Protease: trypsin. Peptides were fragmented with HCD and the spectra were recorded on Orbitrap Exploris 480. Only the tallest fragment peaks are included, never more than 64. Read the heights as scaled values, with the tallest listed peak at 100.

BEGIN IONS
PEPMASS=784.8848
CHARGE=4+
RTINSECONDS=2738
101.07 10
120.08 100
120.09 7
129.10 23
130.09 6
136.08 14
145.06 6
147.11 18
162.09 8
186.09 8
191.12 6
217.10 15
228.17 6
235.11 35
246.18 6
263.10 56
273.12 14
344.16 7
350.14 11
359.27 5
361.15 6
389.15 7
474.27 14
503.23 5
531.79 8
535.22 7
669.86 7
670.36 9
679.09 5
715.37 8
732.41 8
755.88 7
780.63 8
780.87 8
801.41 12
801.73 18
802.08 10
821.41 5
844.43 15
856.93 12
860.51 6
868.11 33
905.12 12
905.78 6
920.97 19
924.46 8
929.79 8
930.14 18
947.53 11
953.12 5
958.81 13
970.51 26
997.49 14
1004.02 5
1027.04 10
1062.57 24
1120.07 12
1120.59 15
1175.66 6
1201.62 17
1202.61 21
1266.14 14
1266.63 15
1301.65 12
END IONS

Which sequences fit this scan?
FDSGQAEYDAIVKAMGDYLDSKQNMLVK
Conf.: 99%

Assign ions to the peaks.
147.11 (y(1) +K), 246.18 (y(2) +V), 359.27 (y(3) +L), 732.41 (y(6) +QNM), 860.51 (y(7) +K), 947.53 (y(8) +S), 474.27 (y(8)^2+), 1062.57 (y(9) +D), 531.79 (y(9)^2+), 1175.66 (y(10) +L), 669.86 (y(11)^2+ +Y), 755.88 (y(13)^2+ +GD), 821.41 (y(14)^2+ +M), 856.93 (y(15)^2+ +A), 920.97 (y(16)^2+ +K), 970.51 (y(17)^2+ +V), 1027.04 (y(18)^2+ +I), 1120.07 (y(20)^2+ +DA), 1201.62 (y(21)^2+ +Y), 801.41 (y(21)^3+), 1266.14 (y(22)^2+ +E), 844.43 (y(22)^3+), 1301.65 (y(23)^2+ +A), 868.11 (y(23)^3+), 929.79 (y(25)^3+ +GQ), 958.81 (y(26)^3+ +S), 263.10 (b(2) +FD), 350.14 (b(3) +S), 535.22 (b(5) +GQ), 129.10 (y(1)-H2O), 130.09 (y(1)-NH3), 228.17 (y(2)-H2O), 715.37 (y(6)-NH3), 389.15 (b(4)-H2O), 235.11 (a(2)), 780.63 (precursor-NH3^4+), 145.06 (SG internal), 186.09 (GQ internal), 273.12 (SGQ internal), 344.16 (SGQA internal), 101.07 (immonium Q), 120.08 (immonium F), 136.08 (immonium Y), 780.87 (precursor-NH3^4+ isotope)

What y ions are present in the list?
y1, y2, y3, y6, y7, y8, y9, y10, y11, y13, y14, y15, y16, y17, y18, y20, y21, y22, y23, y25 and y26.

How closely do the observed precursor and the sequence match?
Calculated m/z: 784.8796; error: +6.6 ppm.

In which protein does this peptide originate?
TolC family protein (C3Y92_01715, A0A4P6HH02, Solidesulfovibrio carbinolicus), residues 496 to 523.

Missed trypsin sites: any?
n = 2; after K13 and K22.